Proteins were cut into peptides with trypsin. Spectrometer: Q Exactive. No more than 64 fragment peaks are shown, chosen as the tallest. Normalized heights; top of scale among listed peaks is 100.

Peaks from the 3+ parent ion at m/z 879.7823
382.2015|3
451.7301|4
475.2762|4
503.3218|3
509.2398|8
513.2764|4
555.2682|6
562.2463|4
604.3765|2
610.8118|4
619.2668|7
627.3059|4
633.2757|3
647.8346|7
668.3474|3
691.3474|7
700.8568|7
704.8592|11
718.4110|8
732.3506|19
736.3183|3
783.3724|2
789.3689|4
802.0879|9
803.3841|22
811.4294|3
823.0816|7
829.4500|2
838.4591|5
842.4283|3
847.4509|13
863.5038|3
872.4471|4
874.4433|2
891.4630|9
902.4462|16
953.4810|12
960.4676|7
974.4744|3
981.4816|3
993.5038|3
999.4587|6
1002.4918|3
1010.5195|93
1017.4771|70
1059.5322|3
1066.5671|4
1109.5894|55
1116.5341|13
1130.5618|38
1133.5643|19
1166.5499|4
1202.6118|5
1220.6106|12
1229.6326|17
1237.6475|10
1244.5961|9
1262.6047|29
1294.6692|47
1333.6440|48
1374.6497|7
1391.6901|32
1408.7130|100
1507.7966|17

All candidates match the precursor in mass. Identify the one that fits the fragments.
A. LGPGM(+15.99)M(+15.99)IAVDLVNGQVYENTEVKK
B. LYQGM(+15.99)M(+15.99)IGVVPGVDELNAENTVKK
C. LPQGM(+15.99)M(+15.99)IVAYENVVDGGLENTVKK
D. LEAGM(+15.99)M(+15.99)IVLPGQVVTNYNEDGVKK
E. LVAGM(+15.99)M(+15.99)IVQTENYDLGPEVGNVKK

A fits best.

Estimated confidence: very strong, 99%
Annotated peaks: 503.3218 (y4), 604.3765 (y5), 610.8118 (y10-NH3++), 619.2668 (b6), 633.2757 (internal PGM(+15.99)M(+15.99)IA), 647.8346 (y11++), 668.3474 (b7-CH4SO), 704.8592 (y12++), 718.4110 (y6), 732.3506 (b7), 803.3841 (b8), 823.0816 (y22+++), 829.4500 (y7-H2O), 847.4509 (y7), 902.4462 (b9), 953.4810 (b10-CH4SO), 993.5038 (y8-NH3), 999.4587 (b10-H2O), 1010.5195 (y8), 1017.4771 (b10), 1066.5671 (b11-CH4SO), 1109.5894 (y9), 1130.5618 (b11), 1220.6106 (y10-NH3), 1229.6326 (b12), 1237.6475 (y10), 1294.6692 (y11), 1391.6901 (y12-NH3), 1408.7130 (y12), 1507.7966 (y13)